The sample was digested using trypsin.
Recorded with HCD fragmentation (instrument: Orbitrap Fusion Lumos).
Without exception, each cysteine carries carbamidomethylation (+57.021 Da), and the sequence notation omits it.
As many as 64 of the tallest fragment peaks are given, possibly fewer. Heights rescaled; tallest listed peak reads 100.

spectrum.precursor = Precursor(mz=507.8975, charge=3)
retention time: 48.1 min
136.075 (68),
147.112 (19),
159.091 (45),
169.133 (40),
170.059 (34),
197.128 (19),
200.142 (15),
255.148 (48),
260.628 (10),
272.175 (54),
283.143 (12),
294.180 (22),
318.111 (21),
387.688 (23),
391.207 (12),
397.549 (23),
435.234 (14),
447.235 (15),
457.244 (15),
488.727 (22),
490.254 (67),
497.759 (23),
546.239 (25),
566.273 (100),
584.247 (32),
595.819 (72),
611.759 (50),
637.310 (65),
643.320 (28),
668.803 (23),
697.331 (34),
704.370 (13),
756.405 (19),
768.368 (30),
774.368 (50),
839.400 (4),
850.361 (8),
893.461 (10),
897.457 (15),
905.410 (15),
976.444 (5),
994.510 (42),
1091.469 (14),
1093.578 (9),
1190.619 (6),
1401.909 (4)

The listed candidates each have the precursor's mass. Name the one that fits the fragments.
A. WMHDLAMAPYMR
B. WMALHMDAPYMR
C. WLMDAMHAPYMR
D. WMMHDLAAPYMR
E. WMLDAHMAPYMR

Answer: C
The b and y ion matches total 4 for A, 2 for B, 10 for C, 2 for D and 8 for E.

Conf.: 99%
Ion assignments: imm Y (136.075), imm W (159.091), a2 (272.175), internal-MDA (318.111), y6 2+ (387.688), y8 2+ (488.727), b4 (546.239), y4 (566.273), y10 2+ (611.759), y5 (637.310), y6 (774.368), y7 (905.410), y8 (976.444), y9 (1091.469)
Likely interfering peptide: M(ox)GHIELAAPVTHIWYFK (4+), giving y1 (147.112), y2 (294.180), y3 (457.244), b5 (584.247), y4 (643.320), b6 (697.331), y5 (756.405), b7 (768.368), b8 (839.400), y6 (893.461), y7 (994.510), y8 (1093.578)